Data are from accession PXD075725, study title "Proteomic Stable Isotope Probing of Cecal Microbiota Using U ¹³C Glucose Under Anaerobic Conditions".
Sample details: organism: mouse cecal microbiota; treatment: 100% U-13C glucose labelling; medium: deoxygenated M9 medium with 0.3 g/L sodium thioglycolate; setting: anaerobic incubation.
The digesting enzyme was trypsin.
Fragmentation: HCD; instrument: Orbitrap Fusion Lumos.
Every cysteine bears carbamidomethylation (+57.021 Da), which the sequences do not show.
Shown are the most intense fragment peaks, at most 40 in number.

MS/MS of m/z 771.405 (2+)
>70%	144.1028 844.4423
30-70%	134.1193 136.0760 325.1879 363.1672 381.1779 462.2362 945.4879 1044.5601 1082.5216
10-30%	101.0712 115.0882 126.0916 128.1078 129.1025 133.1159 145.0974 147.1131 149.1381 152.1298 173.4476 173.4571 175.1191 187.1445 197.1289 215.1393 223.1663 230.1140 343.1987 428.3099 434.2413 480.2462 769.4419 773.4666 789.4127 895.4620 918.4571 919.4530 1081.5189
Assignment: EPATVVTPPSVSTEK
Confidence in the match: 0.90
Theoretical neutral mass: 1540.7985 Da | Matched intensity: 29% | Backbone bonds with an ion: 4 of 14 | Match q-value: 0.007 | Precursor neutral mass: 1540.795 Da
Identified fragments: 147.1131 y1, 844.4423 y8, 945.4879 y9, 1044.5601 y10, 129.1025 y1-H2O, 381.1779 b4-H2O, 480.2462 b5-H2O